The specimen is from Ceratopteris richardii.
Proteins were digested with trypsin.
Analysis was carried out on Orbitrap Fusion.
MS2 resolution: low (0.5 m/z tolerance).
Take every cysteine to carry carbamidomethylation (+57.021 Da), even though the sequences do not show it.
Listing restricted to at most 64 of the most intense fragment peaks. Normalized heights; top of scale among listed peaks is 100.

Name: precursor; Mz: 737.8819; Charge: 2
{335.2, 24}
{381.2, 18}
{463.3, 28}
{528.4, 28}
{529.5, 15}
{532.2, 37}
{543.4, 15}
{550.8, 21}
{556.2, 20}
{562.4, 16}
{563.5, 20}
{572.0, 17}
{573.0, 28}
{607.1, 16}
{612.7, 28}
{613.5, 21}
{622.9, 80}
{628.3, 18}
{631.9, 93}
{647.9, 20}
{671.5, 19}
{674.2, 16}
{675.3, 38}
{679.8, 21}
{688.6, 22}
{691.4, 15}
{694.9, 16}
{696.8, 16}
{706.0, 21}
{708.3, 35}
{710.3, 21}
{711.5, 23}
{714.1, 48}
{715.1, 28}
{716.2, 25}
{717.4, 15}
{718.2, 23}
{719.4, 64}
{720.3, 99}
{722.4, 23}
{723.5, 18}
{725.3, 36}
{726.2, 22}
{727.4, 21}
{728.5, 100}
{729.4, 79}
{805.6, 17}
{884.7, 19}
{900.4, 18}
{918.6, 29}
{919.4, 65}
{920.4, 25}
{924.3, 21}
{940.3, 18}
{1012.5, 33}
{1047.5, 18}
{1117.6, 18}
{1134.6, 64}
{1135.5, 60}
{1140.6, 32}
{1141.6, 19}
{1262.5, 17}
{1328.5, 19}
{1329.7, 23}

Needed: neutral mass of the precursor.
Applying (m/z − 1.00728) × 2 yields 1473.749 Da.

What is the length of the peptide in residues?
13 residues long.

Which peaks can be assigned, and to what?
y3: 335.2
y4: 463.3
y5: 562.4
y6: 675.3
y8: 919.4
y9: 1047.5
y10: 1134.6
y11: 1262.5
y11++: 631.9
y12++: 688.6
b5: 556.2
b9: 1012.5
b10: 1140.6
b12: 1328.5
y10-NH3: 1117.6
a5: 528.4
y8 iso1: 920.4
b10 iso1: 1141.6

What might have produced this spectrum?
VLQSQDELVQGMK
How sure: confident

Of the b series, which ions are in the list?
b5, b9, b10 and b12.